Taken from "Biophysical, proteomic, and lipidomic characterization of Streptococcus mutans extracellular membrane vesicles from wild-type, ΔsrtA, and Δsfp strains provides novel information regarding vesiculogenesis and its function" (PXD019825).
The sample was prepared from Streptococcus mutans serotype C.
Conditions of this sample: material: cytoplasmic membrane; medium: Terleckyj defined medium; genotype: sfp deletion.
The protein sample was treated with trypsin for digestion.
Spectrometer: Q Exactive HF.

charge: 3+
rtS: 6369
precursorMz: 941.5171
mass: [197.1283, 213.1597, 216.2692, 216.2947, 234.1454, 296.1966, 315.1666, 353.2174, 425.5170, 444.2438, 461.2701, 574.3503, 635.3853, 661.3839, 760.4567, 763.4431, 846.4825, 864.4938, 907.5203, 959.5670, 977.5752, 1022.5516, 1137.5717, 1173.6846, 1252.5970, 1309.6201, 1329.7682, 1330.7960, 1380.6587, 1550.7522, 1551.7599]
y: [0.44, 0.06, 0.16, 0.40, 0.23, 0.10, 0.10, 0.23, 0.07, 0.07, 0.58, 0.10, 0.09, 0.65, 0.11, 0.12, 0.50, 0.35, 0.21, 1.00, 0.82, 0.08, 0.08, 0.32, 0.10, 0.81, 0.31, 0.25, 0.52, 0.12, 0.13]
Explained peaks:
* 197.1283 = int PV
* 213.1597 = b2
* 234.1454 = y2
* 296.1966 = int PVV
* 315.1666 = int SIN
* 353.2174 = int PVVG
* 444.2438 = y4-NH3
* 461.2701 = y4
* 574.3503 = y5
* 635.3853 = b6
* 661.3839 = y6
* 760.4567 = y7
* 763.4431 = b8
* 846.4825 = b9-H2O
* 864.4938 = b9
* 907.5203 = y8
* 959.5670 = b10-H2O
* 977.5752 = b10
* 1022.5516 = y9
* 1137.5717 = y10
* 1173.6846 = b12
* 1252.5970 = y11
* 1309.6201 = y12
* 1329.7682 = b14
* 1380.6587 = y13
* 1550.7522 = y15
* 1551.7599 = y15 M+1
Proposed peptide: IVLAHTGATIPVVGIAGDDDFVSINLSK
Certainty: near certain
Molecular formula: C127H208N32O40; Error: +2.4 ppm; Explained intensity: 90%; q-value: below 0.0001; From protein: Aspartokinase (akh, Q8DSM8); Residues: 287-314; Organism: Streptococcus mutans; Precursor neutral mass: 2821.529 Da